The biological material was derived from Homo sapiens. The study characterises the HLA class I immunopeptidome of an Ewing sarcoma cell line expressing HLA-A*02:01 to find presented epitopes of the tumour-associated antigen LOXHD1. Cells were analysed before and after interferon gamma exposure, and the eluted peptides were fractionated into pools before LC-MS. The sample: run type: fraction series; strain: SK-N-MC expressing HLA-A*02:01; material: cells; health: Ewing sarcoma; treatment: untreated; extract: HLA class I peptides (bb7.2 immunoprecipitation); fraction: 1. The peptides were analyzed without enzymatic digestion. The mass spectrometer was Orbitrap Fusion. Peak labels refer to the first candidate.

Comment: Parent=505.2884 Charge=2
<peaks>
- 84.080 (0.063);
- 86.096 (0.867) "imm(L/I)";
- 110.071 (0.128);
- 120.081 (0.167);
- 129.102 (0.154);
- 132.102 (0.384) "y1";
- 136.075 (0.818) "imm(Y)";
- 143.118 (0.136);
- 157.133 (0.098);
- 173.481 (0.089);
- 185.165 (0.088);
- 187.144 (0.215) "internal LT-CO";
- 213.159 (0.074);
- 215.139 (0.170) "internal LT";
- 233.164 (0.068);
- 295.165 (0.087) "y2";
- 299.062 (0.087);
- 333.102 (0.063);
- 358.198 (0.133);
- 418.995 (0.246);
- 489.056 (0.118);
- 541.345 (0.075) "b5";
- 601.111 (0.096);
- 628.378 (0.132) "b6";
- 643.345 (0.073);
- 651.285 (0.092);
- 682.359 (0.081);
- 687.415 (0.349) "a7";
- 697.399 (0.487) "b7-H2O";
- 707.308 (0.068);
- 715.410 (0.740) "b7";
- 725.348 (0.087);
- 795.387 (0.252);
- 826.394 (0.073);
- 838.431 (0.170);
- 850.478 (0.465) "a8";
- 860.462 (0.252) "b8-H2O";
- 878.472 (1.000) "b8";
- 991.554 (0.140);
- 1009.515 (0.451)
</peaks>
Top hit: RLLTGSSYL
Estimated confidence: weak, 60%
Lower-ranked matches: TVRLASSYI (very weak, 35%)
Neutral mass: 1008.562 Da